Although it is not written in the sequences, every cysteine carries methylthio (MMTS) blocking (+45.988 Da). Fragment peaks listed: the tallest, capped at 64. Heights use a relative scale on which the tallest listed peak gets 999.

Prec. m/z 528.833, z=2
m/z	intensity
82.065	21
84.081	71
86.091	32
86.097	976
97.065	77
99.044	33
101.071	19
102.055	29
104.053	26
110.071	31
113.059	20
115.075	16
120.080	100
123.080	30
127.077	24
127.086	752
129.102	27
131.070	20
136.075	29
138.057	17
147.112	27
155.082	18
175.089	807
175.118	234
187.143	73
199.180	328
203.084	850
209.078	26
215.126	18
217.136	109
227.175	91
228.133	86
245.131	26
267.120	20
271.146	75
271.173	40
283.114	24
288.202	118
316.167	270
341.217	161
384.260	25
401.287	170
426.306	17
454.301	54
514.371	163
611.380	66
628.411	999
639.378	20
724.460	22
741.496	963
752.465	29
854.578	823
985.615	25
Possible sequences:
1. AMLINLILR [confident]
Modified residues: none
Molecular formula: C48H89N13O11S
Calculated mass: 1055.6525 Da
Backbone bonds with an ion: 8 of 8
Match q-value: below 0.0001
Protein: 26S proteasome regulatory subunit RPN3 (RPN3, P40016)
Taxon: Saccharomyces cerevisiae
Observed mass: 1055.651 Da
Residues whose order the peaks leave open: none
Assigned peaks:
mz,ion
86.097,L/I immonium
104.053,M immonium
175.089,a2
175.118,y1
199.180,LI-28 internal
203.084,b2
217.136,ML-28 internal
227.175,LI internal
228.133,IN internal
245.131,ML internal
271.173,y2-17
288.202,y2
316.167,b3
341.217,LIN internal
384.260,y3-17
401.287,y3
454.301,LINL internal
514.371,y4
611.380,y5-17
628.411,y5
741.496,y6
854.578,y7
985.615,y8

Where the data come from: The biological material was derived from Saccharomyces cerevisiae. Conditions of this sample: material: whole cell lysate, affinity pulldown eluate; medium: YPD; time: mid-exponential phase. The peptides result from digestion with trypsin. Mass spectrometer used: Q Exactive.